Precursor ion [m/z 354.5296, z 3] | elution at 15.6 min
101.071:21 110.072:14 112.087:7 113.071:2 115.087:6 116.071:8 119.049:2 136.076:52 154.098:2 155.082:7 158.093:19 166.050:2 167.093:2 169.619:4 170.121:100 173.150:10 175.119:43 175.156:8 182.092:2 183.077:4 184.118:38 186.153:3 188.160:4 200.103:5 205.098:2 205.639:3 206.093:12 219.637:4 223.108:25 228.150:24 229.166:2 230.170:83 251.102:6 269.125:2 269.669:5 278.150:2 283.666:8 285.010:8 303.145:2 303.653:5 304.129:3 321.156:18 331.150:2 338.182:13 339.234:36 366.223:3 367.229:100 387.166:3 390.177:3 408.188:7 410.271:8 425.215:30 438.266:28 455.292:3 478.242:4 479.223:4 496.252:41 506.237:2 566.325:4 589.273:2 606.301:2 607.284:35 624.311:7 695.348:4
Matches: {"(tmt)-HAQASYR": 0.99}
Modifications: a TMT 6/10/11-plex tag on the N-terminus
Calculated monoisotopic mass: 1060.5617 Da
Precursor mass error: +5.0 ppm
Share of listed intensity explained: 73%
Backbone bonds with an ion: 6 of 6
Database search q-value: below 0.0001
Protein match: Titin (Ttn, A2ASS6)
Organism: Mus musculus
Order not shown by the fragments: none
Fragment matches: 367.229 [b1], 230.170 [intact tag], 136.076 [Imm-Y], 175.119 [y1], 496.252 [y4], 184.118 [b1^2], 339.234 [a1], 607.284 [y5-17], 425.215 [y3], 438.266 [b2], 223.108 [internal SY-28], 101.071 [Imm-Q], 158.093 [y1-17], 321.156 [y2-17], 110.072 [Imm-H], 338.182 [y2], 283.666 [b3^2], 410.271 [a2], 408.188 [y3-17], 624.311 [y5], 112.087 [Imm-R-17], 251.102 [internal SY], 200.103 [internal AQ], 303.653 [y5-18^2], 478.242 [y4-18], 695.348 [y6], 479.223 [y4-17], 566.325 [b3], 219.637 [b2^2], 606.301 [y5-18]

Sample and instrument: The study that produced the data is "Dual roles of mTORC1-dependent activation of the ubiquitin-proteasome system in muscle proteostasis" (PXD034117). The specimen is from Mus musculus. Sample details: material: skeletal muscle. The protease used was trypsin. Spectra were acquired on Q Exactive HF.